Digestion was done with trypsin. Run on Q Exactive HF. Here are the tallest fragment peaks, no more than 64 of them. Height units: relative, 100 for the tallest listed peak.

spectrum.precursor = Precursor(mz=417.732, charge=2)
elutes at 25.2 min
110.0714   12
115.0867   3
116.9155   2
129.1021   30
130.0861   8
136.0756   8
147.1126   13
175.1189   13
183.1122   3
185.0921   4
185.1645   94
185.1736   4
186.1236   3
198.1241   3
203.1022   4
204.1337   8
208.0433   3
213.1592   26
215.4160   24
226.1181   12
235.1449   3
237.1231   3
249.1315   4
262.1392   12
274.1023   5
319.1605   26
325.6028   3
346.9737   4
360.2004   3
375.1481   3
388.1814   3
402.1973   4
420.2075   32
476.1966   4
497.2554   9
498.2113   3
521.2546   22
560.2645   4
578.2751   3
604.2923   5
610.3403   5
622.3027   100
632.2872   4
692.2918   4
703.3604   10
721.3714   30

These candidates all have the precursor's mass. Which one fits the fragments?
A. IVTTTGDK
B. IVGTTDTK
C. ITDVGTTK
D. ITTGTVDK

IVTTTGDK, choice A. Ion matches (b and y): 8 for A, 4 for B, 2 for C and 3 for D.

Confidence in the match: very high
Ion assignments:
* 147.11 = y1
* 262.14 = y2
* 319.16 = y3
* 420.21 = y4
* 521.25 = y5
* 622.30 = y6
* 721.37 = y7
* 213.16 = b2
* 129.10 = y1-H2O
* 130.09 = y1-NH3
* 402.20 = y4-H2O
* 604.29 = y6-H2O
* 703.36 = y7-H2O
* 185.16 = a2
* 185.09 = TT-H2O internal
* 203.10 = TT internal
* 274.10 = TGD internal
* 375.15 = TTGD internal